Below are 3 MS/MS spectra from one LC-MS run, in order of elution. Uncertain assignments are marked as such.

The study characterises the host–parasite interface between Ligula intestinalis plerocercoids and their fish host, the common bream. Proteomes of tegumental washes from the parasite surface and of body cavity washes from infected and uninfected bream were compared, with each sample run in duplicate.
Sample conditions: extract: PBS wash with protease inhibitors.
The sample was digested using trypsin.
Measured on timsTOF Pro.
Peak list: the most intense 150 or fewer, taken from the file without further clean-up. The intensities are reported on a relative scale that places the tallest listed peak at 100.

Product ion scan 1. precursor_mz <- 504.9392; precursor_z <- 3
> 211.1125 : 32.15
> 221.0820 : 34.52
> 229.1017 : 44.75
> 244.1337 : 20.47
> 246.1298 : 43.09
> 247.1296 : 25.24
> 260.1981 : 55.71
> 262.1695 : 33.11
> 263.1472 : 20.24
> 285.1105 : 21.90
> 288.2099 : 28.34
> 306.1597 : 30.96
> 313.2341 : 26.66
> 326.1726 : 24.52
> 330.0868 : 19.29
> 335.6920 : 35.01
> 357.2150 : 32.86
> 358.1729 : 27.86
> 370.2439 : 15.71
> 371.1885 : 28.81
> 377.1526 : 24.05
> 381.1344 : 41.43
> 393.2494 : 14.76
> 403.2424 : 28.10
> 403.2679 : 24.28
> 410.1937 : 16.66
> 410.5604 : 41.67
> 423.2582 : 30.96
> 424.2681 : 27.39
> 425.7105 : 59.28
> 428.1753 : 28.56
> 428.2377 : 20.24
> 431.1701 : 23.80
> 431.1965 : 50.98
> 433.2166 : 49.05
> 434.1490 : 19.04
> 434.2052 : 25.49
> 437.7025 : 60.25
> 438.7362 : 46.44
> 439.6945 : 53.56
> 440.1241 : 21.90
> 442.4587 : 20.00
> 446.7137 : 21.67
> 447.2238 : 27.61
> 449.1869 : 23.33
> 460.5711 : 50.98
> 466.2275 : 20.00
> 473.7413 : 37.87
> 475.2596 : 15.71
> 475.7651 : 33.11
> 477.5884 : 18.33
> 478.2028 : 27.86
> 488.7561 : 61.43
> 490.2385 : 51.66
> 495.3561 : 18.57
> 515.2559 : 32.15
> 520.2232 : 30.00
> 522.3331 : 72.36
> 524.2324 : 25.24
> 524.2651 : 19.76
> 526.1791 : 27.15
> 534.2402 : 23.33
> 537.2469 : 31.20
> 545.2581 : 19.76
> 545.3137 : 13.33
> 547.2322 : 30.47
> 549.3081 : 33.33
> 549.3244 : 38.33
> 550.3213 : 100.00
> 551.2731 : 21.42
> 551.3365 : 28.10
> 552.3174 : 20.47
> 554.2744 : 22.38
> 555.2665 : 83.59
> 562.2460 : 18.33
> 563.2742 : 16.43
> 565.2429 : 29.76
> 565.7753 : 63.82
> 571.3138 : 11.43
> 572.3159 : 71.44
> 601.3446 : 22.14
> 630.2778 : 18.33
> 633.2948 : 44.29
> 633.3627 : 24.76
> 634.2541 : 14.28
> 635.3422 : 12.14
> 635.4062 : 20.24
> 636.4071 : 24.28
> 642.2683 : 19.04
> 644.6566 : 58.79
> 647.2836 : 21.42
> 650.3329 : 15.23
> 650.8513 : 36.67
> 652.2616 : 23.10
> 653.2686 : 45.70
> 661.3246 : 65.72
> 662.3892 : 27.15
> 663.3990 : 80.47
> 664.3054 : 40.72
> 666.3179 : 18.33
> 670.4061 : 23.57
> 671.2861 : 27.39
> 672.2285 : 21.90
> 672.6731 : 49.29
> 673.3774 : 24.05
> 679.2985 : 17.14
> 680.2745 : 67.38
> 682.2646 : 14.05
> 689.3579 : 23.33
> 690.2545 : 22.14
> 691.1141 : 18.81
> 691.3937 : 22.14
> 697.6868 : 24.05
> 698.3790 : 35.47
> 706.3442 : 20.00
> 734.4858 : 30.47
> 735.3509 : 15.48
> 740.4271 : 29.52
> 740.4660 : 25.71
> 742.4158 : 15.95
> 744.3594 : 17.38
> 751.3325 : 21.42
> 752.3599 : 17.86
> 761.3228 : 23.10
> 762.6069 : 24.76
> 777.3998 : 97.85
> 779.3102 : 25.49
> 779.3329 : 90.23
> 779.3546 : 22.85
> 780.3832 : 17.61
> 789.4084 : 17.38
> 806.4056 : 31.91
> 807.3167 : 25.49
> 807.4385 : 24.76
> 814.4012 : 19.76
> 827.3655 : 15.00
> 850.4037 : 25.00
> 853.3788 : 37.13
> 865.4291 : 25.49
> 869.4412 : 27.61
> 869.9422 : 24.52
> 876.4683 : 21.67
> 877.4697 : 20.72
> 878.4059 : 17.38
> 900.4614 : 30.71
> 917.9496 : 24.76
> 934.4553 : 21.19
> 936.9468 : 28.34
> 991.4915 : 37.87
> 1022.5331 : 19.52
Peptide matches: no reliable match

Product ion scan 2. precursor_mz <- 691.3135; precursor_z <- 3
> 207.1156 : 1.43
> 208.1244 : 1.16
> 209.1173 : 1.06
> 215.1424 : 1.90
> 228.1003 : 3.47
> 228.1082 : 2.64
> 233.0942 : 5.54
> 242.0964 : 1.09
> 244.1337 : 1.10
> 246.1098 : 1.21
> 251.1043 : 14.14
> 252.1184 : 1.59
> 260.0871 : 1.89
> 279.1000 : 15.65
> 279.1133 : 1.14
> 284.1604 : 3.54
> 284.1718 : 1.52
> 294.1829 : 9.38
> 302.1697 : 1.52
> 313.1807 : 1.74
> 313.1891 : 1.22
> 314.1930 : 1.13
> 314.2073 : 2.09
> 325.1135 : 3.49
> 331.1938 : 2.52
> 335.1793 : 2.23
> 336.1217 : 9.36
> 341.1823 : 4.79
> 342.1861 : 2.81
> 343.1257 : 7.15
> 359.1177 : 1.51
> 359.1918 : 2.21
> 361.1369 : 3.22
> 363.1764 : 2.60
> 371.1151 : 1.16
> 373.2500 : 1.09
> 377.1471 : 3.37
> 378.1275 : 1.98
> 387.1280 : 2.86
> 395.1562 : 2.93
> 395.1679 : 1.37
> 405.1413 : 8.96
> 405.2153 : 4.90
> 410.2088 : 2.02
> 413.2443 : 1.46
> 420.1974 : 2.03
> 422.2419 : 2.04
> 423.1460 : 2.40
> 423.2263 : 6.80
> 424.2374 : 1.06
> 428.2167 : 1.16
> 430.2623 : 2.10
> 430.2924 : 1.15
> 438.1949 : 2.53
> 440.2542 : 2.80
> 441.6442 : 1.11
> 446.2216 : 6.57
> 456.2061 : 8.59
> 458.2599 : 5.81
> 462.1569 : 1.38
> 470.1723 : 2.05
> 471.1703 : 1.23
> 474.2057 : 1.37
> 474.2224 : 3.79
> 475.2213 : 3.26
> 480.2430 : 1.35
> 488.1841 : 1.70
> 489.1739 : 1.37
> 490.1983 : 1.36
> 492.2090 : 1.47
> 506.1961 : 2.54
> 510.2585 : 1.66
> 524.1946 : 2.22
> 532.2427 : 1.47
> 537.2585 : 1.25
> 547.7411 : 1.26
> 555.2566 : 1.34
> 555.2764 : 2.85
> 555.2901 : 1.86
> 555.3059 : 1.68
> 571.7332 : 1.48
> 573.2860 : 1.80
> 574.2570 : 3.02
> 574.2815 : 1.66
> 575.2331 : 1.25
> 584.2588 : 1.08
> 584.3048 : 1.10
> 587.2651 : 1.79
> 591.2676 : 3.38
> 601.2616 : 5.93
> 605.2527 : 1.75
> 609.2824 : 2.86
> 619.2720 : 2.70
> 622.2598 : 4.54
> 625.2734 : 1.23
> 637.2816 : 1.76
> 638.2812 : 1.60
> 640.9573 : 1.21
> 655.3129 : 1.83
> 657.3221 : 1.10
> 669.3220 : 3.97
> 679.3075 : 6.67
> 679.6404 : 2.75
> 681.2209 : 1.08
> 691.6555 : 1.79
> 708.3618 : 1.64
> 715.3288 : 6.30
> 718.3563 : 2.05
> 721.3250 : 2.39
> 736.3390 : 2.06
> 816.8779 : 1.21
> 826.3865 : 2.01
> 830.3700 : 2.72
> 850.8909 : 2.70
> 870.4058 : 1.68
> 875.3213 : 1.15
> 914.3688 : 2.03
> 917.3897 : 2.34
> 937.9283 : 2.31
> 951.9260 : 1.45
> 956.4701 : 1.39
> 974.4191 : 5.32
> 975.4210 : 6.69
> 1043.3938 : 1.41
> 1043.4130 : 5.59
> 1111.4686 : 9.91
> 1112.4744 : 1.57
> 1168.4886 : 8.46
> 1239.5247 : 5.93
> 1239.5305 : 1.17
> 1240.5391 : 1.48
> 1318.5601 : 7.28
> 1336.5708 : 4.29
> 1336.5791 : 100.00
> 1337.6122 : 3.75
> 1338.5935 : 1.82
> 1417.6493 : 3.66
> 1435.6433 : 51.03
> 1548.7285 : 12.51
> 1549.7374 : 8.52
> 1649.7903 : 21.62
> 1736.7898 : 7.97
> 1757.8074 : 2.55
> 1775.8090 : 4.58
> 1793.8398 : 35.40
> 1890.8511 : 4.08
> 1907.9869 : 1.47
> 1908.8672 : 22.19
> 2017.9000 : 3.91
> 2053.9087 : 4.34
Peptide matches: unassigned

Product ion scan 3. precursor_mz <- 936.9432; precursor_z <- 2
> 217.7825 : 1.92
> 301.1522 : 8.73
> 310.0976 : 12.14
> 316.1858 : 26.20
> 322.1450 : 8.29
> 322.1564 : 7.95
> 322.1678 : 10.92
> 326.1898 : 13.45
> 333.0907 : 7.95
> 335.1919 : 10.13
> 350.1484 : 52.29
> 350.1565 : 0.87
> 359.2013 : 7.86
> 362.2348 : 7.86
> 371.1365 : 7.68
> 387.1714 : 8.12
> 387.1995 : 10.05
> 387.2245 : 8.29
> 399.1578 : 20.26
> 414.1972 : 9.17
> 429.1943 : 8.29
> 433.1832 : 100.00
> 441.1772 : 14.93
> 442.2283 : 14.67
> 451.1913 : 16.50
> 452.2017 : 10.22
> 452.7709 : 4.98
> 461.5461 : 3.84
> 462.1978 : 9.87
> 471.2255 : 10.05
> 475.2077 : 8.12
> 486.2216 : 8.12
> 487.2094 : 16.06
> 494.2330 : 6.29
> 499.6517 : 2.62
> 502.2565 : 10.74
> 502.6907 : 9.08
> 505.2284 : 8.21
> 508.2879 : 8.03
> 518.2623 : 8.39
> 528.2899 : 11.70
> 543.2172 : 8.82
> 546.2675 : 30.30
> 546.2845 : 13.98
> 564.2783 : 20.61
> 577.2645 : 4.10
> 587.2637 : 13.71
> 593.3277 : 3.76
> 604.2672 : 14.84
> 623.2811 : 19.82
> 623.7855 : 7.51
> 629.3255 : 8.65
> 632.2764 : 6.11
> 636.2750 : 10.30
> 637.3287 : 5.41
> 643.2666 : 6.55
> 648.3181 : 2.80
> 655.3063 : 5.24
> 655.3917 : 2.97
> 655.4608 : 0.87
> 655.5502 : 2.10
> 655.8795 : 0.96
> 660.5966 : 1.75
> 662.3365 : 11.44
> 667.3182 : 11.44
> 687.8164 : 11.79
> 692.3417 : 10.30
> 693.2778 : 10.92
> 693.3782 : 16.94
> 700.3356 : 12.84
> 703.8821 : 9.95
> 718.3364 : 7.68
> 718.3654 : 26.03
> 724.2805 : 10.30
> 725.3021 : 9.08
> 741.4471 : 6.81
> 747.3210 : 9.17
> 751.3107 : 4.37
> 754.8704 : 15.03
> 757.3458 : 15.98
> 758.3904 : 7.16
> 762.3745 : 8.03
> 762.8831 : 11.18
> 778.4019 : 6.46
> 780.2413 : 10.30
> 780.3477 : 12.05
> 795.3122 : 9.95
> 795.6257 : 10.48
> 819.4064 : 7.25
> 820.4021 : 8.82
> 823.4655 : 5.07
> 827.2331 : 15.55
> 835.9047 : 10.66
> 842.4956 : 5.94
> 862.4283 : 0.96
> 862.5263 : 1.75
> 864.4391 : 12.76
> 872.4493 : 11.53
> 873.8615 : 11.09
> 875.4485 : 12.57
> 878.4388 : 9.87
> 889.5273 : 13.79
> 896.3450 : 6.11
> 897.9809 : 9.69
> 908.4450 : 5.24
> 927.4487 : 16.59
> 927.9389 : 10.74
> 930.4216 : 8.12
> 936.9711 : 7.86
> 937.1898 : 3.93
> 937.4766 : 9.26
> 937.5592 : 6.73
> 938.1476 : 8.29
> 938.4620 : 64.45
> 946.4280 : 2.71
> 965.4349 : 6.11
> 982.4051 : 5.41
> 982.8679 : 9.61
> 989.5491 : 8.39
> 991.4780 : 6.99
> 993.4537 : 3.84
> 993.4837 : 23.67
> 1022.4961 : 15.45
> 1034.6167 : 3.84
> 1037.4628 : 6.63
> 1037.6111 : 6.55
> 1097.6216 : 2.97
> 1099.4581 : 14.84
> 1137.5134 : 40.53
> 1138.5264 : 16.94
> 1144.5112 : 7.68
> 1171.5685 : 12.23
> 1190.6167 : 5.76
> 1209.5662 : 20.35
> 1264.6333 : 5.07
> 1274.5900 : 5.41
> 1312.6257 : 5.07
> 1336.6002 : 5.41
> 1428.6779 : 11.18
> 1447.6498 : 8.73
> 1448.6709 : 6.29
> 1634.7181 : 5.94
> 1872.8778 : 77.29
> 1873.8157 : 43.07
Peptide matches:
- YWTLTAN(+0.98)GGLQC(+57.02)TASTK (80%)
Labelled peaks: internal-TLT 316.1858; a2 322.1564; y3 335.1919; b2 350.1484; internal-TLTA 387.2245; b3-H2O 433.1832; b3 451.1913; b4-H2O 546.2675; b4 564.2783; y13(2+) 655.3063; y6 667.3182; b6-H2O 718.3654; y15(2+) 762.3745; y15(2+) M+1 762.8831; y8 908.4450; prec-H2O(2+) 927.9389; b9 965.4349; y10 1022.4961; y11 1137.5134; y11 M+1 1138.5264; prec 1872.8778